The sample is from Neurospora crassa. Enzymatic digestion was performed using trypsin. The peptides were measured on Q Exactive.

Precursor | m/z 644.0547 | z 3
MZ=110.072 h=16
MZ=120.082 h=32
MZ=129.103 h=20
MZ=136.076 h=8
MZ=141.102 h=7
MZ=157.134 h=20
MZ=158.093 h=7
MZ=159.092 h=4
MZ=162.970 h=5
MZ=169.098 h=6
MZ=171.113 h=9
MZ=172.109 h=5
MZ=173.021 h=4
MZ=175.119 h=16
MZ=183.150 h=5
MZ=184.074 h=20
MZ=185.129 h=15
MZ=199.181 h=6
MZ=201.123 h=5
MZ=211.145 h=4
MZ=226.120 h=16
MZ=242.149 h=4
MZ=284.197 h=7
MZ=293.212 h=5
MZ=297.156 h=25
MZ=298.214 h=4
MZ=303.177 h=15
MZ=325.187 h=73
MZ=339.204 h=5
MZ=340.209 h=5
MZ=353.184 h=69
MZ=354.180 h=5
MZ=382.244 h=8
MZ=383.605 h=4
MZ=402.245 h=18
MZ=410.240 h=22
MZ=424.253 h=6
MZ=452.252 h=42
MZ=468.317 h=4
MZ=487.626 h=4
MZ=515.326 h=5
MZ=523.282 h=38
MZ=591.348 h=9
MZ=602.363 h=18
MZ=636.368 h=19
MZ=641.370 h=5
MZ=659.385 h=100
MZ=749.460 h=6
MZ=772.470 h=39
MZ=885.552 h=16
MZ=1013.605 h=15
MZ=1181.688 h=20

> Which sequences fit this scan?
[Gln->pyro-Glu]-QGAIVALLPAGALLGSLVAGR
Chance of being right: 99%
Not ruled out: none

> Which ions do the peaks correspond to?
y1 at 175.119, y3 at 303.177, y4 at 402.245, y5 at 515.326, y6 at 602.363, y7 at 659.385, y8 at 772.470, y9 at 885.552, y11 at 1013.605, y13 at 1181.688, y13++ at 591.348, b4 at 353.184, b5 at 452.252, b6 at 523.282, b7 at 636.368, b8 at 749.460, y1-NH3 at 158.093, y7-H2O at 641.370, a4 at 325.187, a5 at 424.253, internal PA-CO at 141.102, internal AI-CO at 157.134, internal PA at 169.098, internal VA at 171.113, internal LP-CO at 183.150, internal AI at 185.129, internal SL at 201.123, internal LP at 211.145, internal PAG at 226.120, internal GAI at 242.149, internal AIV at 284.197, internal PAGA at 297.156, internal ALL at 298.214, internal LPAG at 339.204, internal PAGAL at 410.240

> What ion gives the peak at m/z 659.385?
What appears at m/z 659.385 is y7, namely the last 7 residues (GSLVAGR), charge 1+.